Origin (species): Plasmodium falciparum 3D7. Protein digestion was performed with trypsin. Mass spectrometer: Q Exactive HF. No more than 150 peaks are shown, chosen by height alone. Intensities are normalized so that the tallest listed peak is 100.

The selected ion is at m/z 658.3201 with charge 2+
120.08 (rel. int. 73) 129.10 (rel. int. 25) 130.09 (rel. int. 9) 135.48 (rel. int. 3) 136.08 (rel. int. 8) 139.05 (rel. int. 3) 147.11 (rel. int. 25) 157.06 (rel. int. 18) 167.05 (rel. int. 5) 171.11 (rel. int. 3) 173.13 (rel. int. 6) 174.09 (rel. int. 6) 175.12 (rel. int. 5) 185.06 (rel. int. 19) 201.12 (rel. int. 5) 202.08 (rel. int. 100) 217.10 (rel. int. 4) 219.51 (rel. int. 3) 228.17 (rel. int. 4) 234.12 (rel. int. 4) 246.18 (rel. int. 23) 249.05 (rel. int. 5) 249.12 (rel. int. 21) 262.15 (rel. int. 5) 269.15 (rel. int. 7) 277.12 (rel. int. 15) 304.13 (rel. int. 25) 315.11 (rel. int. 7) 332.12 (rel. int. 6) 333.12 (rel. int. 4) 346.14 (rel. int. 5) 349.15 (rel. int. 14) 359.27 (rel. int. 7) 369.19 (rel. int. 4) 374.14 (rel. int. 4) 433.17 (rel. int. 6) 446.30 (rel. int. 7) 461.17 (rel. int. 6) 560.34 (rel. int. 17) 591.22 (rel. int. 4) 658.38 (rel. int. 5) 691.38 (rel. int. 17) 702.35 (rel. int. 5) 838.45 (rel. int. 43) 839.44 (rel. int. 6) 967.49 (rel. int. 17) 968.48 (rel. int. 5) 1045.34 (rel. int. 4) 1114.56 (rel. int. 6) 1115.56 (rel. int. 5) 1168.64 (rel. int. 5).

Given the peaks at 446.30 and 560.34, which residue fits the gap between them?
Between the peaks lies a gap of 114.04, matching asparagine (N), for which the residue mass is 114.04.

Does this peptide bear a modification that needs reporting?
Nope.

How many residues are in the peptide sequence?
The peptide is 11 residues long.

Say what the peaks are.
120.08 [imm. F], 129.10 [y1-H2O], 130.09 [y1-NH3], 147.11 [y1], 173.13 [int SL-CO], 174.09 [a2], 185.06 [b2-NH3], 201.12 [int SL], 202.08 [b2], 228.17 [y2-H2O], 246.18 [y2], 249.12 [int FE-CO], 277.12 [int FE], 315.11 [int MNS-H2O], 332.12 [b3-NH3], 333.12 [int MNS], 349.15 [b3], 359.27 [y3], 446.30 [y4], 461.17 [b4-NH3], 560.34 [y5], 691.38 [y6], 838.45 [y7], 967.49 [y8], 968.48 [y8 isotope], 1114.56 [y9], 1115.56 [y9 isotope]

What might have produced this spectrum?
SNFEFMNSLVK (very strong)

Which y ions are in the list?
y1, y2, y3, y4, y5, y6, y7, y8 and y9.

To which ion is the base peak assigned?
m/z 202.08: b2, the first 2 residues (SN), charge 1+.